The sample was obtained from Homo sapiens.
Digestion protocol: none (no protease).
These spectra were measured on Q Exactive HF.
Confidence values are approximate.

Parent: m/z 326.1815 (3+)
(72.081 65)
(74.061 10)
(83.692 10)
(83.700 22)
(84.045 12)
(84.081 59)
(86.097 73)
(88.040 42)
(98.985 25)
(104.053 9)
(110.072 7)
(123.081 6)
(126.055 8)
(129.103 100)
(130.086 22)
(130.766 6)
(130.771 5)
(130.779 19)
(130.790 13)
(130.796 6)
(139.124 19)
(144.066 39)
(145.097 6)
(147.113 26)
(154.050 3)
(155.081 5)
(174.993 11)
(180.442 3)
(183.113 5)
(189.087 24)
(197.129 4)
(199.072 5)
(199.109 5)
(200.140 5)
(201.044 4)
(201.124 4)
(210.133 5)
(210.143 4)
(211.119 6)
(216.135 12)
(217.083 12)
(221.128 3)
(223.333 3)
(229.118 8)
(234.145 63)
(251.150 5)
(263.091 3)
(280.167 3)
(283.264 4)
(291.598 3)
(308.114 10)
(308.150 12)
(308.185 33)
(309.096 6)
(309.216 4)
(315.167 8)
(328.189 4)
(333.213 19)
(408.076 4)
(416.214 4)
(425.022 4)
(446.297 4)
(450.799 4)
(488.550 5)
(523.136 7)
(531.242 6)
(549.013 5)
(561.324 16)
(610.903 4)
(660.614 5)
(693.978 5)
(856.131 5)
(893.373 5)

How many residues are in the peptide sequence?
9 amino acid residues.

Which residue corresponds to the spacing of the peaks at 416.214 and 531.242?
The observed gap, 115.028, agrees with the residue mass of aspartate (D), 115.027.

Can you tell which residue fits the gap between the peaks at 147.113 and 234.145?
Gap of 87.032 observed, consistent with residue mass 87.032 for serine (S).

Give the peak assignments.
{"Imm-V": 72.08, "y1++": 74.06, "Imm-K-NH3": 84.08, "Imm-L/I": 86.10, "a1+": 88.04, "y1-H2O+": 129.10, "y1-NH3+": 130.09, "y1+": 147.11, "a2+": 189.09, "b2-H2O+": 199.07, "internal-AK": 200.14, "internal-DL-CO": 201.12, "y2-H2O+": 216.14, "b2+": 217.08, "internal-DL": 229.12, "y2+": 234.15, "internal-AKD": 315.17, "internal-DLV": 328.19, "y3+": 333.21, "b4+": 416.21, "y4+": 446.30, "b5+": 531.24, "y5+": 561.32}

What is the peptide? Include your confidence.
DTAKDLVSK - 0.99

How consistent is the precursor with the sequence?
The error is -1.0 ppm relative to the theoretical m/z of 326.1818.

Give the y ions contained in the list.
y1, y2, y3, y4 and y5.